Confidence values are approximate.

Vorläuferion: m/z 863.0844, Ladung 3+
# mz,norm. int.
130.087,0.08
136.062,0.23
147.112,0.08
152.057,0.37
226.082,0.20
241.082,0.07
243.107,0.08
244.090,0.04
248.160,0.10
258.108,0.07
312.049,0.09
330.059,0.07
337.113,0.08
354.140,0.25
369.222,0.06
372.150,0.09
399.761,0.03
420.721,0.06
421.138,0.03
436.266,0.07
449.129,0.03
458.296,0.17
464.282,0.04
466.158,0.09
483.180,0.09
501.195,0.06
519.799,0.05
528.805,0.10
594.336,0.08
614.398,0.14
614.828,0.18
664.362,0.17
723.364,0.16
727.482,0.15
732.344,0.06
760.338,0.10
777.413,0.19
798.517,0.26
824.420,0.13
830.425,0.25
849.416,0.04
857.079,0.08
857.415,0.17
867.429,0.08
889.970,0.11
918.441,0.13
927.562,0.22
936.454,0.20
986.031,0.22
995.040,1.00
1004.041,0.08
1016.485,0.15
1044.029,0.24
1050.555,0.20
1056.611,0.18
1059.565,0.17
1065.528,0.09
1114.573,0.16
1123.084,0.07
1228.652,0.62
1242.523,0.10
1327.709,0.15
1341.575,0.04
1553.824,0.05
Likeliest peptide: ENQEPLRS[Phospho]PEVGDEEALRPLTK - very strong
Monoisotopic mass: 2586.2327 Da
Precursor error: -0.5 ppm
Explained intensity: 71%
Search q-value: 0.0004
Protein match: Nestin (NES, P48681)
Stretches of unproven order: E1-N2, P5-R7, P9-E10, G12-D13, P19-L20
Fragment matches: y1 = 147.112, y2 = 248.160, y4 = 458.296, y5 = 614.398, y6 = 727.482, y7 = 798.517, y7(2+) = 399.761, y8 = 927.562, y8(2+) = 464.282, y9 = 1056.611, y9(2+) = 528.805, y11 = 1228.652, y11(2+) = 614.828, y12 = 1327.709, y12(2+) = 664.362, y14 = 1553.824, y14(2+) = 777.413, y18(2+) = 1044.029, b2 = 244.090, b3 = 372.150, b4 = 501.195, b7 = 867.429, y1-NH3 = 130.087, y9-H2O(2+) = 519.799, y16-H3PO4(2+) = 889.970, y18-H3PO4(2+) = 995.040, y19-H3PO4(2+) = 1059.565, b2-H2O = 226.082, b3-H2O = 354.140, b4-H2O = 483.180, b7-H2O = 849.416, b8-H3PO4 = 936.454, b10-H2O = 1242.523, b11-H2O = 1341.575, b18-H3PO4(2+) = 1016.485, prec-H3PO4(3+) = 830.425, prec-H2O(3+) = 857.079, prec-NH3(3+) = 857.415, NQ internal = 243.107, QE internal = 258.108, PLRS[Phospho]PE internal = 760.338

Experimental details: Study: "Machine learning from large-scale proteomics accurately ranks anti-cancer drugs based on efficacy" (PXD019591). The sample originates from Homo sapiens. Urea lysis, trypsin digestion, Oasis HLB desalting, TiO2 phosphopeptide enrichment; LC-MS/MS on Dionex UltiMate 3000 with Q Exactive Plus, 60 min gradient, data-dependent HCD acquisition. Sample conditions: material: cancer cell line. Proteins were proteolysed with trypsin. Acquisition instrument: Q Exactive Plus.